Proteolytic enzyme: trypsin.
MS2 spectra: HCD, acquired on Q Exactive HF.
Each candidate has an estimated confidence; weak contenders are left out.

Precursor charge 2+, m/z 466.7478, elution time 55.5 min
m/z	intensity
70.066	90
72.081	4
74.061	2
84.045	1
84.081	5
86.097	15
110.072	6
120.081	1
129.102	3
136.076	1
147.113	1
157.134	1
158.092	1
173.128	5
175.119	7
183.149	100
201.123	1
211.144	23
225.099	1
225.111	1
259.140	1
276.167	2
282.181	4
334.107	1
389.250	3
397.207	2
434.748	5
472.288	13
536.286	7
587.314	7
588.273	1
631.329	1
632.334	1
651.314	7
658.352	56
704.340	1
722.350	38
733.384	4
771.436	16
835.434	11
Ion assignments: 175.119 -> y1 +R, 276.167 -> y2 +T, 389.250 -> y3 +L, 536.286 -> y4 +M[Oxidation], 651.314 -> y5 +D, 722.350 -> y6 +A, 835.434 -> y7 +I, 211.144 -> b2 +PI, 282.181 -> b3 +A, 397.207 -> b4 +D, 158.092 -> y1-NH3, 259.140 -> y2-NH3, 472.288 -> y4-CH4SO, 587.314 -> y5-CH4SO, 658.352 -> y6-CH4SO, 704.340 -> y6-H2O, 771.436 -> y7-CH4SO, 183.149 -> a2, 434.748 -> precursor-CH4SO++, 334.107 -> internal ADM[Oxidation], 70.066 -> immonium P, 74.061 -> immonium T, 86.097 -> immonium L/I
Likeliest peptide: PIADM[Oxidation]LTR [firm, 99%]
PTMs: oxidation on M5
Elemental formula: C39H69N11O13S
Theoretical neutral mass: 931.4797 Da
Intensity explained: 91%
Precursor neutral mass: 931.481 Da
Specificity: one end was not made by the enzyme